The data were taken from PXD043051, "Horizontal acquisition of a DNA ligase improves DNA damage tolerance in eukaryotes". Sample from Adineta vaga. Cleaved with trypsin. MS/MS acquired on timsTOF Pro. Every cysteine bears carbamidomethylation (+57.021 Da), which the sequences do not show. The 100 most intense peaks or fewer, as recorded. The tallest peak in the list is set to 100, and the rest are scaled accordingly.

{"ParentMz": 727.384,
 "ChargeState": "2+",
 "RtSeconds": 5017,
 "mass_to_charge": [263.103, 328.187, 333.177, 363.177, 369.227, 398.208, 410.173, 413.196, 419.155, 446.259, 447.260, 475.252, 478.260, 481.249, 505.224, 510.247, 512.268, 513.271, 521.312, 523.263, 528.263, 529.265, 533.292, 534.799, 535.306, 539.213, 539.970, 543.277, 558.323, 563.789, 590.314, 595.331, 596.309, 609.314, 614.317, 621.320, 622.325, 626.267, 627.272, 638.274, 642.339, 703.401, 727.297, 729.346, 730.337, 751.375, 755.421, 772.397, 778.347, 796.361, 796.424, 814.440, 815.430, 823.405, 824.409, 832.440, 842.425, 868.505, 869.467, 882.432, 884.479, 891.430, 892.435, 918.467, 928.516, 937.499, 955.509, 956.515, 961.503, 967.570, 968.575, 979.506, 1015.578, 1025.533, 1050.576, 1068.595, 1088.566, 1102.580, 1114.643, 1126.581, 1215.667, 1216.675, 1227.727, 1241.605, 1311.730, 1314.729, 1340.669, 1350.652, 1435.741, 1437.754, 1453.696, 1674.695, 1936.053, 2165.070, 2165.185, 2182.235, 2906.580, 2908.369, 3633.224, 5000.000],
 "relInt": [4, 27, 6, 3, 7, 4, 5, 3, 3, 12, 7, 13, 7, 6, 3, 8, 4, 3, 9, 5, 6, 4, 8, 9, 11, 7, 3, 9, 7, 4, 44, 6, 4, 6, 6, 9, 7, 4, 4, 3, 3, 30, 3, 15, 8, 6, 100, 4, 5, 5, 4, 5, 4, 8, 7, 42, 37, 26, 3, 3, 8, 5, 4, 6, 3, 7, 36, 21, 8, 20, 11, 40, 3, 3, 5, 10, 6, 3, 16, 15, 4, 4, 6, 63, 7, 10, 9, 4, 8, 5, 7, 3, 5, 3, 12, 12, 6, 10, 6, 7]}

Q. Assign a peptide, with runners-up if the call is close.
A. LVDFFELGSIGEK
Estimated confidence: 0.99

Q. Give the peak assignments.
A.
328.19	b(3)
333.18	y(3)
410.17	internal-DFF
446.26	y(4)
447.26	a(4)
475.25	b(4)
481.25	y(9)-H2O++
533.29	y(5)
539.21	internal-DFFE
563.79	y(10)++
590.31	y(6)
703.40	y(7)
751.38	b(6)
814.44	y(8)-H2O
832.44	y(8)
961.50	y(9)-H2O
979.51	y(9)
1126.58	y(10)
1241.61	y(11)
1340.67	y(12)